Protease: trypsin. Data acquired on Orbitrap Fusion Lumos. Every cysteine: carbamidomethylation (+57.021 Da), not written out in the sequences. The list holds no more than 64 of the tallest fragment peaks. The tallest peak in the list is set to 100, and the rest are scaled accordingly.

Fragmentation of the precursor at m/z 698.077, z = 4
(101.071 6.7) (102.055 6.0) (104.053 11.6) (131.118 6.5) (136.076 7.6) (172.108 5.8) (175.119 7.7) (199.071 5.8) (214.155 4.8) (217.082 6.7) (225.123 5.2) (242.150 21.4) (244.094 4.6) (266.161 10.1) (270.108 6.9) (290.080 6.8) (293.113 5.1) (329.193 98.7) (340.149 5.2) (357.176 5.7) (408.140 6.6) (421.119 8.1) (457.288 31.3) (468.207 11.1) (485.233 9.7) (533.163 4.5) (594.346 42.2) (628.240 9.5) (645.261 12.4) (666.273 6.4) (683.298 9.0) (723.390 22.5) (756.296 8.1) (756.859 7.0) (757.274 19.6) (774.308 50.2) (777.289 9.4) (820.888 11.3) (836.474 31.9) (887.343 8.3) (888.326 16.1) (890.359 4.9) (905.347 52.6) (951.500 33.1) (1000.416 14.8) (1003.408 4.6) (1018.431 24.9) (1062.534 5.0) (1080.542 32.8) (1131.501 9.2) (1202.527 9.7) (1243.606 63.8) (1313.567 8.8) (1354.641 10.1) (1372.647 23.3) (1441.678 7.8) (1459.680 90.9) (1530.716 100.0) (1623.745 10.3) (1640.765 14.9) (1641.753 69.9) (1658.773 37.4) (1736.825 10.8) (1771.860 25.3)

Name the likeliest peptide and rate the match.
QLDQCEMILQASEYEDLEHKPGR
Assignment confidence: 0.99
Other candidates: none

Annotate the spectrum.
101.071: a1
102.055: immonium E
104.053: immonium M
136.076: immonium Y
175.119: y1
199.071: internal SE-H2O
214.155: a2
217.082: internal SE
225.123: b2-NH3
242.150: b2
244.094: internal DQ
266.161: internal HK
290.080: internal CE
293.113: internal EY
329.193: y3
340.149: b3-NH3
357.176: b3
408.140: internal YED
421.119: internal CEM
457.288: y4
468.207: b4-NH3
485.233: b4
533.163: internal DQCE
594.346: y5
628.240: b5-NH3
645.261: b5
723.390: y6
756.296: b6-H2O
756.859: y13-H2O++
757.274: b6-NH3
774.308: b6
820.888: y14-H2O++
836.474: y7
887.343: b7-H2O
888.326: b7-NH3
905.347: b7
951.500: y8
1000.416: b8-H2O
1018.431: b8
1062.534: y9-H2O
1080.542: y9
1243.606: y10
1354.641: y11-H2O
1372.647: y11
1441.678: y12-H2O
1459.680: y12
1530.716: y13
1640.765: y14-H2O
1641.753: y14-NH3
1658.773: y14
1771.860: y15